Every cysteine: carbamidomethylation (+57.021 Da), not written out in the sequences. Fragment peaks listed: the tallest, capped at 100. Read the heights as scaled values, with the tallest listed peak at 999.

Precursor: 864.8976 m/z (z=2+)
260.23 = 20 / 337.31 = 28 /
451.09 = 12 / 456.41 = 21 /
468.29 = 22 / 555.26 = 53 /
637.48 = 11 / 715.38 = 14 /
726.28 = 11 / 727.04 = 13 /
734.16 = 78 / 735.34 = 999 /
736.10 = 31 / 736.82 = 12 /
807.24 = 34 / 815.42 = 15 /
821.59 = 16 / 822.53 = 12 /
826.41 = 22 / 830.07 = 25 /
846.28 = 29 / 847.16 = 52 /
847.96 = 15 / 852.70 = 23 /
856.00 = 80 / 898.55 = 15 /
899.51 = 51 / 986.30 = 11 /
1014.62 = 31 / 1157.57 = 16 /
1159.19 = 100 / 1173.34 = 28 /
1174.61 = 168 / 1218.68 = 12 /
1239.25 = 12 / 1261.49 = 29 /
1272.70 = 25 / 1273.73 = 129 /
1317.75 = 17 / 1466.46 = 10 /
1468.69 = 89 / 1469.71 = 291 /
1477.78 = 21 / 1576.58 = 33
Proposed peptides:
1) CVPVVCDSSQESEVK[Label:13C(6)], probability 0.99
Modifications: a heavy SILAC label on K15; Molecular formula: C63[13C]6H115N19O28S2; Calculated monoisotopic mass: 1727.7802 Da; Precursor mass error: +0.3 ppm; Protein match: Dehydrogenase/reductase SDR family member 1 (Dhrs1, Q99L04); Position in protein: 58-72; Taxon: Mus musculus; Precursor neutral mass: 1727.781 Da; Order not shown by the fragments: C1-V2, P3-V4, D7-E11, S12-E13
Fragment assignments:
b2 260.23
b4 456.41
y4 468.29
b5 555.26
b6 715.38
y13++ 735.34
prec-H2O++ 856.00
y9 1014.62
y10 1174.61
b11 1261.49
y11 1273.73
y13 1469.71
b13 1477.78
b14 1576.58

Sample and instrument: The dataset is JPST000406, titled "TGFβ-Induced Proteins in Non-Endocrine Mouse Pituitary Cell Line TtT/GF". Sample from Mus musculus. Experimental condition: strain: TtT/GF; material: cultured cells; silac mix: vehicle (light) and SB431542 TGFβ receptor I inhibitor (heavy); fraction: fraction 3. The sample was digested using trypsin. Acquired on LTQ Orbitrap. The fragment scans are low resolution (about ±0.5 m/z).